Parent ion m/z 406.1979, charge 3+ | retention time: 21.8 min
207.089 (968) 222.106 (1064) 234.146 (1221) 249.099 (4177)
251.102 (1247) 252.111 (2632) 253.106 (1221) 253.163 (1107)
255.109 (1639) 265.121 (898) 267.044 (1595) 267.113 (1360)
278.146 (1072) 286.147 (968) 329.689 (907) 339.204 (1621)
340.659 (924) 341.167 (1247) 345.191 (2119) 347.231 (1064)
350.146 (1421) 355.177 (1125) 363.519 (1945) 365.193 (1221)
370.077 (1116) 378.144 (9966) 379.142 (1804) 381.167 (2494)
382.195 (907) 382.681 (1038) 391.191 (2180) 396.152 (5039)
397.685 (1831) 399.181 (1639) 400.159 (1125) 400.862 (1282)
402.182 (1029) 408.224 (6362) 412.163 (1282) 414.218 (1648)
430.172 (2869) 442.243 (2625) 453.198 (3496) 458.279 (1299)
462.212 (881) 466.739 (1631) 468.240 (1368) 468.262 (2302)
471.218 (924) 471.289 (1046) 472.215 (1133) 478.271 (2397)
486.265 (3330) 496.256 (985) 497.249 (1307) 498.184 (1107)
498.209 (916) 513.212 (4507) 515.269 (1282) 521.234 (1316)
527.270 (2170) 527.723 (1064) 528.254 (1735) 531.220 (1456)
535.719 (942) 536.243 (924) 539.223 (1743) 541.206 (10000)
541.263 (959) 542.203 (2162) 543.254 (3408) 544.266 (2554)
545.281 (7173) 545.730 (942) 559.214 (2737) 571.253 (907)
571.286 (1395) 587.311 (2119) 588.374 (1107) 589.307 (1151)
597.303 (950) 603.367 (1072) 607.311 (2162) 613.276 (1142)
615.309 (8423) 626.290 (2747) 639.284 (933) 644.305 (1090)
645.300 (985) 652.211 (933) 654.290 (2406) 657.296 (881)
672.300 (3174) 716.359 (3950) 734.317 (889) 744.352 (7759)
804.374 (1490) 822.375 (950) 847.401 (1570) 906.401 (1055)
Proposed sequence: EHEYIHNFK
Estimated confidence: 99%
Mods: none
Formula: C56H77N15O16
Precursor mass error: +3.8 ppm
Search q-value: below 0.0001
Peptide ends: one end was not made by the enzyme
Matched peaks: 541.206 (b4-H2O), 378.144 (b3-H2O), 545.281 (y4), 408.224 (y3), 396.152 (b3), 249.099 (b2-H2O), 453.198 (b7-H2O 2+), 543.254 (int HEYI), 672.300 (b5), 430.172 (int HEY), 559.214 (b4), 544.266 (y8 2+), 654.290 (b5-H2O), 391.191 (y3-NH3), 527.270 (y4-H2O), 528.254 (y4-NH3), 414.218 (int YIH), 399.181 (int HNF), 466.739 (y7-H2O 2+), 531.220 (a4), 267.113 (b2), 412.163 (int HEY-H2O), 365.193 (int IHN), 644.305 (a5), 329.689 (y5 2+), 462.212 (b7 2+)

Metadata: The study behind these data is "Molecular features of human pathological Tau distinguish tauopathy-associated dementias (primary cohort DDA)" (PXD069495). The analysed material came from Homo sapiens. Sample conditions: material: cerebral cortex; clinical group: chronic traumatic encephalopathy; extract: sarkosyl-insoluble fraction. Peptides were generated by digestion with trypsin. Tandem mass spectra were obtained on timsTOF Pro.